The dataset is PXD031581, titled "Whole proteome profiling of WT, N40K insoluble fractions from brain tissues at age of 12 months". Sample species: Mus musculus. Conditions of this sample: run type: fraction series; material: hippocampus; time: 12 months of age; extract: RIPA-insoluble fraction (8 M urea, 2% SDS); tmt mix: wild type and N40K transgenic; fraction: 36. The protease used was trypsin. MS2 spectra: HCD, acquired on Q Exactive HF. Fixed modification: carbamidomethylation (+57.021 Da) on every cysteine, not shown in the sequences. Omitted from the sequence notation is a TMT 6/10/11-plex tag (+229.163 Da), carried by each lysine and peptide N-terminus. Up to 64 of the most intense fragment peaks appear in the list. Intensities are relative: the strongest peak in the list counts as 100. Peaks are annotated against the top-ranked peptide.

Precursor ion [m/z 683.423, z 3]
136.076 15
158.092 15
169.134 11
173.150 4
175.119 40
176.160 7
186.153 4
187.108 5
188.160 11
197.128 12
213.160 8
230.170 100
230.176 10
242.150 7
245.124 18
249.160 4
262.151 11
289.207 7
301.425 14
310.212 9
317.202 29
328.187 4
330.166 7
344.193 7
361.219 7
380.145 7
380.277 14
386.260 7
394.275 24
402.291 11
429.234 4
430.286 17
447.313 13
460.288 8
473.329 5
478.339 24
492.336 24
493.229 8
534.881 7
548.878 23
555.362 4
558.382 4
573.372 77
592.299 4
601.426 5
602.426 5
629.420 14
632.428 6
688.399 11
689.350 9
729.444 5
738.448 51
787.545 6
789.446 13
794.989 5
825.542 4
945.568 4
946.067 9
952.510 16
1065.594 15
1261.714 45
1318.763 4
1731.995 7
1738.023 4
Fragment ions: immonium Y (136.076), y1-17 (158.092), PV-28 internal (169.134), y1 (175.119), VS internal (187.108), PV internal (197.128), VL internal (213.160), whole tag (230.170), y2-17 (245.124), y2 (262.151), a1 (289.207), PVL internal (310.212), b1 (317.202), DLV internal (328.187), TDL internal (330.166), y3-17 (344.193), y3 (361.219), YTD internal (380.145), b3^2+ (394.275), a2 (402.291), TDLV internal (429.234), b2 (430.286), y4 (460.288), b5^2+ (492.336), LYTD internal (493.229), b6^2+ (548.878), y5-18 (555.362), y5 (573.372), y6 (688.399), PVLYTD internal (689.350), b9-18^2+ (729.444), b9^2+ (738.448), b3 (787.545), y7 (789.446), b10^2+ (794.989), y8 (952.510), y9 (1065.594), y11 (1261.714)
Assignment: SLKPVLYTDLVVSR
Confidence: very high
Other possibilities: none found
Explained intensity: 77% | Bond coverage: 12 of 13 | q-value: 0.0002 | Protein: Isoform 2 of PH and SEC7 domain-containing protein 1 (Psd, Q5DTT2-2) | Protein's organism: Mus musculus